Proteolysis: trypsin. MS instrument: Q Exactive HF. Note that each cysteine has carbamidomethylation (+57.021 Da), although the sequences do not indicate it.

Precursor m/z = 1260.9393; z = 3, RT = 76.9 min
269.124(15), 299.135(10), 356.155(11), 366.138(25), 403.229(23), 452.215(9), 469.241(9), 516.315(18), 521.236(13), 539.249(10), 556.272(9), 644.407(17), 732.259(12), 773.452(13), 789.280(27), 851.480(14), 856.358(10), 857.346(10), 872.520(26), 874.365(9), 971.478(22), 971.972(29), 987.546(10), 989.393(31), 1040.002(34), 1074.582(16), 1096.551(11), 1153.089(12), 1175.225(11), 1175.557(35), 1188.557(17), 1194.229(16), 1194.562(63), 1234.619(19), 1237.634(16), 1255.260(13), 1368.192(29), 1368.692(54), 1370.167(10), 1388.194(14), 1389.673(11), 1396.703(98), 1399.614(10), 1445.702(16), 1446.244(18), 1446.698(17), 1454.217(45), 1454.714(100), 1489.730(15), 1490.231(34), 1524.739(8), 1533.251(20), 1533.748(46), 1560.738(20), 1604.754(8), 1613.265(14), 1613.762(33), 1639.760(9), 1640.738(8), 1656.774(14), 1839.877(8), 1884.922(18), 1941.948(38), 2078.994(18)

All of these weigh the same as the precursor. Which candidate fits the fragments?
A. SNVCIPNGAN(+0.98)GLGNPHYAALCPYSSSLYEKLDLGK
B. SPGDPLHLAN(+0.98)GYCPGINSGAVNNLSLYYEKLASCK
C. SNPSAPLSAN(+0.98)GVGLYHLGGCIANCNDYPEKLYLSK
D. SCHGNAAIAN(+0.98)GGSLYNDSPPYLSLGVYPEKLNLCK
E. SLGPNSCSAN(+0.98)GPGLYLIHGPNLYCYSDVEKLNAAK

E

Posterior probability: 99%
Fragment ions: 269.124 [internal GPN], 299.135 [internal PNS], 356.155 [internal GPNS], 403.229 [y4], 452.215 [b5-NH3], 469.241 [b5], 516.315 [y5], 539.249 [b6-NH3], 556.272 [b6], 644.407 [y6], 773.452 [y7], 856.358 [b9-H2O], 857.346 [b9-NH3], 872.520 [y8], 874.365 [b9], 971.478 [y17^2+], 971.972 [y17^2+ isotope], 987.546 [y9], 989.393 [b10], 1040.002 [y18^2+], 1074.582 [y10], 1096.551 [y19^2+], 1153.089 [y20^2+], 1175.225 [y32^3+], 1175.557 [y32^3+ isotope], 1194.229 [y33^3+], 1194.562 [y33^3+ isotope], 1234.619 [y21^2+], 1237.634 [y11], 1255.260 [prec-NH3^3+], 1368.192 [y24^2+], 1368.692 [y24^2+ isotope], 1388.194 [y25-NH3^2+], 1396.703 [y25^2+], 1445.702 [y26-NH3^2+], 1454.217 [y26^2+], 1454.714 [y26^2+ isotope], 1489.730 [y27^2+], 1490.231 [y27^2+ isotope], 1524.739 [y28-NH3^2+], 1533.251 [y28^2+], 1533.748 [y28^2+ isotope], 1560.738 [y13], 1604.754 [y29-NH3^2+], 1613.265 [y29^2+], 1613.762 [y29^2+ isotope], 1656.774 [y30^2+], 1839.877 [b18], 1884.922 [y16], 1941.948 [y17], 2078.994 [y18]